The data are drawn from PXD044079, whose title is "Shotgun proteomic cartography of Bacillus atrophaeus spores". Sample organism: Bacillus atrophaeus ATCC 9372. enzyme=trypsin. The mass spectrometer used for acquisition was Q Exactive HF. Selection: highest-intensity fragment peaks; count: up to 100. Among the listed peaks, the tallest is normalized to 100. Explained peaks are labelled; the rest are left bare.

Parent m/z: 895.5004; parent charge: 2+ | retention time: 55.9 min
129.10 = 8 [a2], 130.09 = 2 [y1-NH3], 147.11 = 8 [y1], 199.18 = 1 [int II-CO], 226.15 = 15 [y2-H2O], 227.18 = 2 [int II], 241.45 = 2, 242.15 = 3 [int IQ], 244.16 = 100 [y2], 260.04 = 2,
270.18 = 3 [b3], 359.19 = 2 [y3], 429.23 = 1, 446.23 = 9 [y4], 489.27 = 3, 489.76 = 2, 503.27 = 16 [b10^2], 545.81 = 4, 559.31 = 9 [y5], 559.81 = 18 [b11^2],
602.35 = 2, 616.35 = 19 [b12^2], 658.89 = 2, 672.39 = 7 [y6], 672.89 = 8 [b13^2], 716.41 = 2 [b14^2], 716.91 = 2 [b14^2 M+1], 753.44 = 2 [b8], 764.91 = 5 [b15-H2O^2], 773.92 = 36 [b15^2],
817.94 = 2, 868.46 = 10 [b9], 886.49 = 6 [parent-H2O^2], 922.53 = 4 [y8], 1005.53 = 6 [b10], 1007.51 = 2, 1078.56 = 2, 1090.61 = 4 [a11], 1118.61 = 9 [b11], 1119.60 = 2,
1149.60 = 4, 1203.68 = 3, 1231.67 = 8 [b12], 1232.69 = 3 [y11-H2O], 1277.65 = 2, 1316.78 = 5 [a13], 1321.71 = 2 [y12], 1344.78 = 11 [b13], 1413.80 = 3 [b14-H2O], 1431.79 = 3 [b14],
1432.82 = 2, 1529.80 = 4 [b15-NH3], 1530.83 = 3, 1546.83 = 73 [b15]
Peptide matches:
- GVIQAAGRDHIIISDPK | secure
Calculated monoisotopic mass: 1788.9846 Da | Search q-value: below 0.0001 | Source protein: Spore coat protein GerQ (BATR1942_16855, A0ABM5M289) | Species: Bacillus atrophaeus